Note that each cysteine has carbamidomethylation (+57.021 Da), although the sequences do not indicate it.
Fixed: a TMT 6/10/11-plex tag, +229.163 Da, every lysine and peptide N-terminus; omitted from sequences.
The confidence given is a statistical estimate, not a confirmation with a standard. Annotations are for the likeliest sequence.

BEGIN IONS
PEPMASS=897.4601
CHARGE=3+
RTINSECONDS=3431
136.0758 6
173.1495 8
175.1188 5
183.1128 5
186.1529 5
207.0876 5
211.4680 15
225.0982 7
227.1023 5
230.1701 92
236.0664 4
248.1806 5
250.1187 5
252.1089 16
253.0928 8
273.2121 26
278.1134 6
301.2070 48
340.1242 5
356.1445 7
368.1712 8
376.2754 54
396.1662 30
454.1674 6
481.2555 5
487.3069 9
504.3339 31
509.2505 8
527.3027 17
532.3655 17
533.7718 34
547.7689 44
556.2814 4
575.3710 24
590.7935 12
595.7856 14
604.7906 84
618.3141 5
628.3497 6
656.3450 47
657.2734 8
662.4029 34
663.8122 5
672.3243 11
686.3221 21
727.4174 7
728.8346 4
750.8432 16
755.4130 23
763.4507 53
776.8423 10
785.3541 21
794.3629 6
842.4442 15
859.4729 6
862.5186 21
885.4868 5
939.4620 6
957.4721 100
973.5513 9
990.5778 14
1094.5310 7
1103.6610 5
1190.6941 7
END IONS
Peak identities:
376.2754 y1 +K
504.3339 y2 +Q
575.3710 y3 +A
662.4029 y4 +S
763.4507 y5 +T
862.5186 y6 +V
990.5778 y7 +Q
1103.6610 y8 +I
1190.6941 y9 +S
301.2070 b1 +A
527.3027 b3 +PE
656.3450 b4 +E
755.4130 b5 +V
842.4442 b6 +S
957.4721 b7 +D
1094.5310 b8 +H
547.7689 b8++
604.7906 b9++ +N
686.3221 b10++ +Y
750.8432 b11++ +E
794.3629 b12++ +S
487.3069 y2-NH3
973.5513 y7-NH3
939.4620 b7-H2O
595.7856 b9-H2O++
785.3541 b12-H2O++
273.2121 a1
628.3497 a4
727.4174 a5
225.0982 int. DH-CO
227.1023 int. PE
250.1187 int. NY-CO
252.1089 int. HN
253.0928 int. DH
278.1134 int. NY
340.1242 int. SDH
356.1445 int. PEE
454.1674 int. SDHN
657.2734 int. PEEVSD
136.0758 imm(Y)
230.1701 intact tag
Sequences that fit:
* APEEVSDHNYESIQVTSAQK (99%)
Molecular formula: C110[13C]8H186N28[15N]2O41
Error: -0.6 ppm
Bond coverage: 18 of 19
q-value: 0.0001
Source protein: Delta(3,5)-Delta(2,4)-dienoyl-CoA isomerase, mitochondrial (Ech1, O35459)
Stretches of unproven order: P2-E3

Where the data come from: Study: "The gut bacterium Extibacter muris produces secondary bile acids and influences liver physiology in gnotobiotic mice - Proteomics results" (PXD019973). The sample under study is from Mus musculus. Mice were colonized from birth with the minimal microbiota Oligo-MM with or without Extibacter muris and fed a low-fat or high-fat diet for eight weeks. Liver proteomes were measured by TMT-labelled untargeted proteomics to assess the effect of E. muris colonization. Sample details: material: liver. The peptides result from digestion with trypsin. Recorded on Q Exactive HF.